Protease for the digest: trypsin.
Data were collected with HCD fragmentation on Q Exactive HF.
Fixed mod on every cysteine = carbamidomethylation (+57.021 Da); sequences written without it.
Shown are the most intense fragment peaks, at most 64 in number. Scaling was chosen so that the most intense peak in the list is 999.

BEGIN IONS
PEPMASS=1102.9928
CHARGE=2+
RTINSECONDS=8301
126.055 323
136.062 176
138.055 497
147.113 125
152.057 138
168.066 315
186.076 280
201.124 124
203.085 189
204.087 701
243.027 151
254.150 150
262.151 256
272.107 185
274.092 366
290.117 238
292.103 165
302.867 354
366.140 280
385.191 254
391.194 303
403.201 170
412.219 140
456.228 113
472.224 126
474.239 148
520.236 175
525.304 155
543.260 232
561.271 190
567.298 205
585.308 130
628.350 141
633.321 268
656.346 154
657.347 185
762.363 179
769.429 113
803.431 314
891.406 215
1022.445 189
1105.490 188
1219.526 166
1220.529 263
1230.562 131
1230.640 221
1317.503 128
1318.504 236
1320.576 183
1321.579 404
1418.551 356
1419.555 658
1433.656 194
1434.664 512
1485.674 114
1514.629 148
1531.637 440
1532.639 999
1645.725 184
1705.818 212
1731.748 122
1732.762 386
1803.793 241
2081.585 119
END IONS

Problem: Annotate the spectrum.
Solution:
262.151 y_2 +SR
391.194 y_3 +E
520.236 y_4 +E
633.321 y_5 +L
762.363 y_6 +E
891.406 y_7 +E
1022.445 y_8 +M
1317.503 y_10 +NT(+79.97)
1418.551 y_11 +T
1531.637 y_12 +L
1731.748 y_14 +SI
203.085 b_2 +AM
290.117 b_3 +S
403.201 b_4 +I
474.239 b_5 +A
561.271 b_6 +S
1105.490 y_9-H3PO4
1219.526 y_10-H3PO4
1320.576 y_11-H3PO4
1433.656 y_12-H3PO4
272.107 b_3-H2O
385.191 b_4-H2O
456.228 b_5-H2O
543.260 b_6-H2O
656.346 b_7-H2O
769.429 b_8-H2O

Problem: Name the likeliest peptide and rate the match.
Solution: AMSIASILTNT(+79.97)MEELEESR
Estimated probability: 0.99

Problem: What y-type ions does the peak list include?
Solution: y2, y3, y4, y5, y6, y7, y8, y10, y11, y12 and y14.

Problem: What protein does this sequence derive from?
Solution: Sodium channel protein type 2 subunit alpha (SCN2A, Q99250), residues 704 to 722.

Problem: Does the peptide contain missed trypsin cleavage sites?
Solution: Count: 0.

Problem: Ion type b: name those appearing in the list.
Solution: b2, b3, b4, b5 and b6.